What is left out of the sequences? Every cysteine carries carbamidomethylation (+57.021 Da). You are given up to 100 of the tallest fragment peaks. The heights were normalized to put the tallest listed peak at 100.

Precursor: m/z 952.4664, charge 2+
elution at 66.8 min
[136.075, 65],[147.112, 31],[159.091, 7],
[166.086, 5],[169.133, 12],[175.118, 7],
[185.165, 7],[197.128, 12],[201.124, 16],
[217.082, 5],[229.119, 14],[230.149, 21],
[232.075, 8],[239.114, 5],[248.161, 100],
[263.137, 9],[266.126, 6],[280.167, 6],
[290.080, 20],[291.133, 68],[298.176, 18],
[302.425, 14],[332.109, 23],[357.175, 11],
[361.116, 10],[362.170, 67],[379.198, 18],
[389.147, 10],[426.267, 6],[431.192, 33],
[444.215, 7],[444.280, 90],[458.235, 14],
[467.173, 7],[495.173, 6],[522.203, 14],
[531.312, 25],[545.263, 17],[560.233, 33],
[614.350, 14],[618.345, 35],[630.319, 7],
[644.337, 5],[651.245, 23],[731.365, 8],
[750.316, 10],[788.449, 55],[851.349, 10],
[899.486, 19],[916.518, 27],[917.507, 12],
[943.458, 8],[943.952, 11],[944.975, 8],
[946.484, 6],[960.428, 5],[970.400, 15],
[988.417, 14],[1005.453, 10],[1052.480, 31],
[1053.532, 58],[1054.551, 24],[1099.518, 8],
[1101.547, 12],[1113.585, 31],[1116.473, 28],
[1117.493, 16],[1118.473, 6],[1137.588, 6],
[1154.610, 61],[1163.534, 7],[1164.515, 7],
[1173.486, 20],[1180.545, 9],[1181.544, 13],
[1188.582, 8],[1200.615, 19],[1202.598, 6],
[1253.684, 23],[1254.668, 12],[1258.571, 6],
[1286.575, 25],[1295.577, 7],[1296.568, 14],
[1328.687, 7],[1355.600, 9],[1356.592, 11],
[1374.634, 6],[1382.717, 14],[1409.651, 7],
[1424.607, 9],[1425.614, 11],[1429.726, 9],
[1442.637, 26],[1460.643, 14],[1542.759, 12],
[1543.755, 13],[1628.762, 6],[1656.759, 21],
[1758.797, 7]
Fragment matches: 147.112 -> y1, 248.161 -> y2, 444.280 -> y4, 531.312 -> y5, 618.345 -> y6, 788.449 -> y8, 916.518 -> y9, 1154.610 -> y11, 1253.684 -> y12, 1382.717 -> y13, 1542.759 -> y14, 291.133 -> b2, 362.170 -> b3, 522.203 -> b4, 651.245 -> b5, 750.316 -> b6, 851.349 -> b7, 988.417 -> b8, 1116.473 -> b9, 1173.486 -> b10, 1286.575 -> b11, 1460.643 -> b13, 1656.759 -> b15, 230.149 -> y2-H2O, 426.267 -> y4-H2O, 899.486 -> y9-NH3, 1137.588 -> y11-NH3, 970.400 -> b8-H2O, 1355.600 -> b12-H2O, 1356.592 -> b12-NH3, 1442.637 -> b13-H2O, 263.137 -> a2, 960.428 -> a8, 1628.762 -> a15, 943.458 -> precursor-H2O 2+, 943.952 -> precursor-NH3 2+, 169.133 -> int. PV-CO, 197.128 -> int. PV, 201.124 -> int. VT, 229.119 -> int. EV, 232.075 -> int. AC, 239.114 -> int. TH, 266.126 -> int. HQ, 280.167 -> int. PVT-H2O, 290.080 -> int. CE, 298.176 -> int. PVT, 361.116 -> int. ACE, 389.147 -> int. CEV, 136.075 -> Imm-Y, 1543.755 -> y14 isotope
Top candidate: (fo)-VYACEVTHQGLSSPVTK [probable, 85%]
Modified residues: formylation on the N-terminus; Chemical formula: C82H130N22O28S; Monoisotopic mass: 1902.9146 Da; Precursor error: +1.9 ppm; Matched intensity: 65%; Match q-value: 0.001; Residues the ladder does not order: V1-Y2, P14-V15

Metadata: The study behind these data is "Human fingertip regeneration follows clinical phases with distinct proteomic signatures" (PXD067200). Origin (species): Homo sapiens. The sample: material: wound fluid; clinical group: fingertip amputation wound; treatment: silicone finger cap. The protein sample was treated with trypsin for digestion. Tandem mass spectra were obtained on Q Exactive HF.